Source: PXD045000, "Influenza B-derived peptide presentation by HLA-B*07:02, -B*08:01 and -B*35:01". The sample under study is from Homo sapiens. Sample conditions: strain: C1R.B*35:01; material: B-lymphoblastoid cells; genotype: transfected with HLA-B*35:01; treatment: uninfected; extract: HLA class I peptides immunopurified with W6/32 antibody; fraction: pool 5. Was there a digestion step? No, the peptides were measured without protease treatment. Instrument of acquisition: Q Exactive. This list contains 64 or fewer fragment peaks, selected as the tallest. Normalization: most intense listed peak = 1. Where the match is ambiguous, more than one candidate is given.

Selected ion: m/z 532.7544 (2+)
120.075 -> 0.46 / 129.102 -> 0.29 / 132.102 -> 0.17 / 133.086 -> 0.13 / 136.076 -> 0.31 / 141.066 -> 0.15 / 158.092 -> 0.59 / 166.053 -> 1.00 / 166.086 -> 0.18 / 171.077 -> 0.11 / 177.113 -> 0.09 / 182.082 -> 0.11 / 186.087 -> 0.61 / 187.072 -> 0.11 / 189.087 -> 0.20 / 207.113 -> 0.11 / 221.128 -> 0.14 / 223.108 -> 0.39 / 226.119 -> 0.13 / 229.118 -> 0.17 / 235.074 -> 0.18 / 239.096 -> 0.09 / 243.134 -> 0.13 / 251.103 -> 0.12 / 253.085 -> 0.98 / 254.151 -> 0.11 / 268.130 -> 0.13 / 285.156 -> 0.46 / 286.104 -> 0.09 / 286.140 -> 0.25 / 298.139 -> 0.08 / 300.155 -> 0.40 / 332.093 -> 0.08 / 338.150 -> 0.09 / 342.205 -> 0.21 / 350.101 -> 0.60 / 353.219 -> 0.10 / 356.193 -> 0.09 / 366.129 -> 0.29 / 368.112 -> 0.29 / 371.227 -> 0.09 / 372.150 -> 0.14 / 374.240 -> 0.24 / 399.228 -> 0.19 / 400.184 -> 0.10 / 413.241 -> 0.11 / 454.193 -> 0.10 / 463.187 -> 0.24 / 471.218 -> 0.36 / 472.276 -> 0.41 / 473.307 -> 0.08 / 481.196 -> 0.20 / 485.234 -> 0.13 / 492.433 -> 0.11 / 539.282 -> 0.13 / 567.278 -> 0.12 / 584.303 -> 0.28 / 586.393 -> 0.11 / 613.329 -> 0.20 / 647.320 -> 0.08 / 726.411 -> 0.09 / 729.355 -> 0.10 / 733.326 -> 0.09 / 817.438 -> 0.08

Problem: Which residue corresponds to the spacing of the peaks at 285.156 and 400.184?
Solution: The match is aspartate (D): gap 115.028, residue mass 115.027.

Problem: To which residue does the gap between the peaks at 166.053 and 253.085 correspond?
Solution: Observed difference: 87.032. Matching residue: serine (S). Residue mass: 87.032.

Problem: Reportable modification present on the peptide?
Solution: Yes, the peptide is modified: oxidation on M10.

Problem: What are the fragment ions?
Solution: a2 (158.092) | y1 (166.053) | b2 (186.087) | internal DA (187.072) | y2-CH4SO (189.087) | internal ID (229.118) | y2-H2O (235.074) | y2 (253.085) | b3-NH3 (268.130) | b3 (285.156) | internal AVD (286.140) | internal DAL (300.155) | internal LID (342.205) | y3-H2O (350.101) | y3 (368.112) | b4 (400.184) | internal DALI (413.241) | b5-NH3 (454.193) | y4-H2O (463.187) | b5 (471.218) | y4 (481.196) | b6-NH3 (567.278) | b6 (584.303)

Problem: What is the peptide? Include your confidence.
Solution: {"NAVDALIDSM[+15.9949]": "99%"}

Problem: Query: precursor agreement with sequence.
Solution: theoretical_mz=532.7501; error=+8.1 ppm.